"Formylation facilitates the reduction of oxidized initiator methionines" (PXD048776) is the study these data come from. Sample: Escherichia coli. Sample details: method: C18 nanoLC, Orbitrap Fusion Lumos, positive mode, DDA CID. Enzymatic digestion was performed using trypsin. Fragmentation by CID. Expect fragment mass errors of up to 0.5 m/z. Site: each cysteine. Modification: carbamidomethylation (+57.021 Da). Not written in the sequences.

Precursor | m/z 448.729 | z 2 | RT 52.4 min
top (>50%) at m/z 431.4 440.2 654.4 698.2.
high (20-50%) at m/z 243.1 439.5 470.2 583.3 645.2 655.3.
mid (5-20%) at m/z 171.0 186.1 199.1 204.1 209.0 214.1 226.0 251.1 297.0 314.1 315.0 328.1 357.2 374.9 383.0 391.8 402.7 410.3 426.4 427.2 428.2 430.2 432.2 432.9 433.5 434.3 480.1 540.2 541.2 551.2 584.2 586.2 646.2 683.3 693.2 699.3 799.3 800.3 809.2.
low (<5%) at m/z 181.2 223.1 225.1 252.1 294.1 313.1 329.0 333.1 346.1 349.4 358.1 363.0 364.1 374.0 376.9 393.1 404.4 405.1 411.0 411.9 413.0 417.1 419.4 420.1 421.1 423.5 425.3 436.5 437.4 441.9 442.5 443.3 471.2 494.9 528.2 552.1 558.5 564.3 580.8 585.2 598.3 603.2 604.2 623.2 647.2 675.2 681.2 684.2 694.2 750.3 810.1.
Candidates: {"PTFAFEGK": "fairly high"}
PTMs: none
Monoisotopic mass: 895.4440 Da
Share of listed intensity explained: 24%
Backbone bonds with an ion: 7 of 7
Observed mass: 895.443 Da
Stretches of unproven order: none
Ions assigned:
y2 204.1
y3 333.1
y4 480.1
y5 551.2
y6 698.2
y7 799.3
b2 199.1
b3 346.1
b4 417.1
b5 564.3
b6 693.2
b7 750.3
y2-H2O 186.1
y6-NH3 681.2
b3-H2O 328.1
a2 171.0
precursor-H2O++ 439.5
y5 iso1 552.1
b6 iso1 694.2
y6 iso1 699.3
y7 iso1 800.3